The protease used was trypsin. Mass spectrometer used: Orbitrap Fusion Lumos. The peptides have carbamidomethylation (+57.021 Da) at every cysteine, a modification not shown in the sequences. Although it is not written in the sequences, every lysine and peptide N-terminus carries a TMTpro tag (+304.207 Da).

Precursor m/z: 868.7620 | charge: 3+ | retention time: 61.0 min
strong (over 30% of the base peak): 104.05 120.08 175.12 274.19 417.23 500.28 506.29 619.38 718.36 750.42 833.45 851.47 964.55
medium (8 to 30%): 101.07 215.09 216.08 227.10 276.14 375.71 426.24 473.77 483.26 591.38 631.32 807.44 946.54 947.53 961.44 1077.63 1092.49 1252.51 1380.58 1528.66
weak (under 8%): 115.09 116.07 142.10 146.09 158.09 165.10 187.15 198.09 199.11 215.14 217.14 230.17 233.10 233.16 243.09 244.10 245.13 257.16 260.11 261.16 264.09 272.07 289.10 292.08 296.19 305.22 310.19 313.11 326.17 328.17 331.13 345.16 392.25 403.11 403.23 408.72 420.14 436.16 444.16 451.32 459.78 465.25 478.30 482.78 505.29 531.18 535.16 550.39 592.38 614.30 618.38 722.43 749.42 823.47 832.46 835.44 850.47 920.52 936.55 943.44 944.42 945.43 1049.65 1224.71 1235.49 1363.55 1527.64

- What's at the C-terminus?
  Arginine, i.e. R.

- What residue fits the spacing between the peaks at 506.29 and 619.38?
  The separation is 113.09, consistent with leucine or isoleucine (L/I) at residue mass 113.08.

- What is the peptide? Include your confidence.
  SNIMTLLFQCMQDSMPEVR - 99%

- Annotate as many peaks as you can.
  101.07 [immonium Q], 104.05 [immonium M], 120.08 [immonium F], 158.09 [y1-NH3], 175.12 [y1], 187.15 [internal TL-CO], 199.11 [internal PE-CO], 215.09 [internal MT-H2O], 215.14 [internal TL], 227.10 [internal PE], 233.10 [internal MT], 233.16 [internal LF-CO], 245.13 [internal IM], 257.16 [y2-NH3], 260.11 [internal MQ], 261.16 [internal LF], 264.09 [internal CM-CO], 274.19 [y2], 276.14 [internal FQ], 289.10 [internal QC], 292.08 [internal CM], 305.22 [whole tag], 313.11 [internal QDS-H2O], 326.17 [internal PEV], 331.13 [internal QDS], 392.25 [b1], 403.23 [y3], 420.14 [internal QCM], 436.16 [internal FQC], 478.30 [a2], 483.26 [y4-NH3], 500.28 [y4], 506.29 [b2], 535.16 [internal CMQD], 591.38 [a3], 614.30 [y5-NH3], 619.38 [b3], 631.32 [y5], 718.36 [y6], 750.42 [b4], 823.47 [a5], 833.45 [b5-H2O], 851.47 [b5], 936.55 [a6], 943.44 [y8-H2O], 944.42 [y8-NH3], 946.54 [b6-H2O], 947.53 [b6-NH3], 961.44 [y8], 964.55 [b6], 1077.63 [b7], 1092.49 [y9], 1224.71 [b8], 1235.49 [y10-NH3], 1252.51 [y10], 1363.55 [y11-NH3], 1380.58 [y11], 1527.64 [y12]

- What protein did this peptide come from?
  Transportin-2 (Tnpo2, Q99LG2), residues 663 to 681.

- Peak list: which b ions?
  b1, b2, b3, b4, b5, b6, b7 and b8.

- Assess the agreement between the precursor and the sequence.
  Compared with the calculated m/z (868.7586), the error amounts to +3.9 ppm.